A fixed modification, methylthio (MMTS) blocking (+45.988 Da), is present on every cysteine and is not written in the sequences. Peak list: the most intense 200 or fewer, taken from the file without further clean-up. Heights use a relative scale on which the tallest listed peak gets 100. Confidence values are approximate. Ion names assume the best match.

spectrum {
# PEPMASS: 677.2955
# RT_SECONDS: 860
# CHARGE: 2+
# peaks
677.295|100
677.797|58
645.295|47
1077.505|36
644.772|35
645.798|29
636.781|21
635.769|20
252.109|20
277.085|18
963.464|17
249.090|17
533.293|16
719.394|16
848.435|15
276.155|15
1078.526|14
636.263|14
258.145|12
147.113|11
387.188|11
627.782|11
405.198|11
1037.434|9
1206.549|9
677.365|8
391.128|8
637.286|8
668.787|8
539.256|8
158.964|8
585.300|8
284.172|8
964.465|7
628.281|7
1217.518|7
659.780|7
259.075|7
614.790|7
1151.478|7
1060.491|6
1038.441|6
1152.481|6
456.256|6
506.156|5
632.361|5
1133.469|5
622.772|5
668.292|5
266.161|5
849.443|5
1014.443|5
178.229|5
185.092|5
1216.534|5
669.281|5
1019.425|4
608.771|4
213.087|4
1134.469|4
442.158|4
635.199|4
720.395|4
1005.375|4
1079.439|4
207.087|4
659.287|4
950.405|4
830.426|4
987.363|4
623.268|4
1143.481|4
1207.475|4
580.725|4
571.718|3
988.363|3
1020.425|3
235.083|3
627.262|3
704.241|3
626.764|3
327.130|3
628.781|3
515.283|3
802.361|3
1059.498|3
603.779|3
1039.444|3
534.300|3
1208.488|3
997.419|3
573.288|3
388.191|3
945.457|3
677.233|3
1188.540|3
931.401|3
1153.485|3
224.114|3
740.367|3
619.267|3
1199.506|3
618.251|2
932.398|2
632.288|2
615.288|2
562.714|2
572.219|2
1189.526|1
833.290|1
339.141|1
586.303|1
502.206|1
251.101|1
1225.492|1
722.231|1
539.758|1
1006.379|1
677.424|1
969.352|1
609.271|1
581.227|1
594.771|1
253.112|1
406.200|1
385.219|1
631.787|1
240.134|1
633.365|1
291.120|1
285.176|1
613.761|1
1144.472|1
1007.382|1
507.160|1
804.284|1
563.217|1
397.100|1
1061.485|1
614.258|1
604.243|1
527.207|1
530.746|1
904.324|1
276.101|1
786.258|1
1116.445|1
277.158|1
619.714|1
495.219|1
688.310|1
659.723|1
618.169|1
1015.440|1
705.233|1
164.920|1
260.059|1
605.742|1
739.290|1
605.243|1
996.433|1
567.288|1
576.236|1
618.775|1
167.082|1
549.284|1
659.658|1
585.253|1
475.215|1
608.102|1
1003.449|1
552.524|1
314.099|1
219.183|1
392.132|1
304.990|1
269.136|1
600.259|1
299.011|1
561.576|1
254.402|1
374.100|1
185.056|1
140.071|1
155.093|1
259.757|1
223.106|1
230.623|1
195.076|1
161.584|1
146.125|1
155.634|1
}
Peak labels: y1 = 147.113, y2 = 276.155, y3 = 405.198, y4 = 533.293, y5 = 632.361, y6 = 719.394, y7 = 848.435, y8 = 963.464, y9 = 1077.505, y9++ = 539.256, y10 = 1206.549, y10++ = 603.779, b2 = 277.085, b3 = 391.128, b4 = 506.156, b5 = 635.199, b6 = 722.231, b10 = 1207.475, b10++ = 604.243, y2-H2O = 258.145, y3-H2O = 387.188, y4-H2O = 515.283, y7-H2O = 830.426, y8-H2O = 945.457, y9-H2O = 1059.498, y9-NH3++ = 530.746, y10-H2O = 1188.540, y10-NH3 = 1189.526, y10-H2O++ = 594.771, b2-CH4SO = 213.087, b2-H2O = 259.075, b3-CH4SO = 327.130, b3-NH3 = 374.100, b4-CH4SO = 442.158, b5-NH3 = 618.169, b9-CH4SO = 1014.443, b10-CH4SO = 1143.481, a2 = 249.090, precursor-CH4SO++ = 645.295, precursor-H2O++ = 668.292, precursor-NH3++ = 668.787, precursor++ = 677.295, y2 13C = 277.158, y3-H2O 13C = 388.191, b3 13C = 392.132, y3 13C = 406.200, b4 13C = 507.160, y4 13C = 534.300, y9++ 13C = 539.758, y5 13C = 633.365, precursor-CH4SO++ 13C = 645.798, precursor++ 13C = 677.797, y6 13C = 720.395, y7 13C = 849.443, y8 13C = 964.465, b9-CH4SO 13C = 1015.440, b10 13C = 1208.488
ID: M(ox)ENDESVKEEK, secure, 99%
Elemental formula: C53H88N14O25S
Calculated mass: 1352.5766 Da
Matched intensity: 56%
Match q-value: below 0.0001
Protein: Myelin expression factor 2 (Myef2, Q8C854)
Residues: 45-55
Measured neutral mass: 1352.576 Da
Order not shown by the fragments: none

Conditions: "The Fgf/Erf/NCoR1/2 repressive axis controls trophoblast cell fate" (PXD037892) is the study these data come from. The biological material was derived from Mus musculus. Conditions of this sample: strain: TSGFP trophoblast stem cell line; material: trophoblast stem cells; genotype: Tbl1x-3xFlag overexpression; treatment: PD0325901; dose: 3 µM; extract: anti-FLAG co-immunoprecipitation of nuclear extract, on-bead digest; method: Orbitrap Fusion Lumos. Proteins were cut into peptides with trypsin. These are HCD spectra.